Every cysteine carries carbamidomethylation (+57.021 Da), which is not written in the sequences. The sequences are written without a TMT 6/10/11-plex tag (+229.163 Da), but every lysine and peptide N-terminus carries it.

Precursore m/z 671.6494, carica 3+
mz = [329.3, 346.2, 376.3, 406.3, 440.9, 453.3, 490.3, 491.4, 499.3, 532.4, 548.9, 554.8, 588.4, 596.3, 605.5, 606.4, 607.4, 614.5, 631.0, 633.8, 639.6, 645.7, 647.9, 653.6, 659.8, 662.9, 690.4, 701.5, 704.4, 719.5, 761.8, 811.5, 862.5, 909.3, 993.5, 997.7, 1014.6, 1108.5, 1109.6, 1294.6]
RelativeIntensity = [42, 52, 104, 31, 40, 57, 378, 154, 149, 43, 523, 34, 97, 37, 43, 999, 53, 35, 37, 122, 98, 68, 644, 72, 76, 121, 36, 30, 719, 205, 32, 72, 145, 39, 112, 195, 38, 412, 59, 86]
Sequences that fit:
  ECEDVMDWIN(deam)DK | 0.99
Mods: deamidation on N10
Elemental formula: C80[13C]8H135N17[15N]2O30S2
Calculated monoisotopic mass: 2011.9273 Da
Share of listed intensity explained: 63%
Cleavages seen: 7 of 11
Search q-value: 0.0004
Residues the ladder does not order: E1-V5
Labelled peaks: 376.3 y1, 491.4 y2, 606.4 y3, 719.5 y4, 453.3 y5(2+), 862.5 b5, 993.5 b6, 1108.5 b7, 554.8 b7(2+), 1294.6 b8, 647.9 b8(2+), 704.4 b9(2+), 761.8 b10(2+), 588.4 y3-18, 701.5 y4-18, 607.4 y3 iso1, 1109.6 b7 iso1

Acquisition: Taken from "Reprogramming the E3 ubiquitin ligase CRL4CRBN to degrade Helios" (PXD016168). The sample material stems from Homo sapiens. Sample details: run type: fraction series; strain: Jurkat; material: cells; health: T-cell acute lymphoblastic leukemia cell line; time: 4 hours; tmt channels: vehicle (DMSO) x3, ALV1 1 µM, ALV2 1 µM; fraction: 22. The proteins were cleaved with trypsin. These are CID spectra acquired on Orbitrap Fusion Lumos. MS2 resolution: low (0.5 m/z tolerance).